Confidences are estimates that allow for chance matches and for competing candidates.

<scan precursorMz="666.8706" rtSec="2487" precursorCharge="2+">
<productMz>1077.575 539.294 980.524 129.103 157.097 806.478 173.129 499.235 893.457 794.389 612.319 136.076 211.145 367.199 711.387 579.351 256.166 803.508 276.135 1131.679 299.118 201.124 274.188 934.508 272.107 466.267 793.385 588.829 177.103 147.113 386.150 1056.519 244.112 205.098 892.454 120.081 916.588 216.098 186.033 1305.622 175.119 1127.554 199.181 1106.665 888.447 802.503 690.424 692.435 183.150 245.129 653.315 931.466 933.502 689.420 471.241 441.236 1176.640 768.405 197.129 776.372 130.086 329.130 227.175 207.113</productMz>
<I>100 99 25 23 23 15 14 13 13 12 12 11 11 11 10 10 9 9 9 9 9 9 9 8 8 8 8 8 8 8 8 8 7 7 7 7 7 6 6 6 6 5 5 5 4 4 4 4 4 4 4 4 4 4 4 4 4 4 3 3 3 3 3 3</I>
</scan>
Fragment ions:
mz,ion
147.113,y(1) +K
367.199,y(3) +GY
466.267,y(4) +V
579.351,y(5) +L
692.435,y(6) +I
806.478,y(7) +N
980.524,y(8) +C[Propionamide]
1077.575,y(9) +P
539.294,y(9)^2
1176.640,y(10) +V
588.829,y(10)^2
157.097,b(2) +GV
256.166,b(3) +V
130.086,y(1)-NH3
129.103,a(2)
197.129,internal VP
199.181,internal IL-CO
227.175,internal IL
244.112,internal PC[Propionamide]-CO
272.107,internal PC[Propionamide]
386.150,internal PC[Propionamide]N
499.235,internal PC[Propionamide]NI
612.319,internal PC[Propionamide]NIL
711.387,internal PC[Propionamide]NILV
136.076,Y immonium
Ranked matches:
  GVVPC[Propionamide]NILVGYK | 90%
Chemical formula: C61H101N15O16S | Precursor mass error: -0.4 ppm | Matched intensity: 63% | Measured neutral mass: 1331.727 Da

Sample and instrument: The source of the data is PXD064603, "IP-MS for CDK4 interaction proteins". The sample under study is from Homo sapiens. Recorded for this sample: strain: HEK-293T; material: cells; genotype: Flag empty vector; treatment: anti-Flag immunoprecipitation; time: 48 h after transfection; extract: Flag M2-agarose pull-down, SDS-PAGE. Protease used: trypsin. Measured on Orbitrap Fusion Lumos (HCD).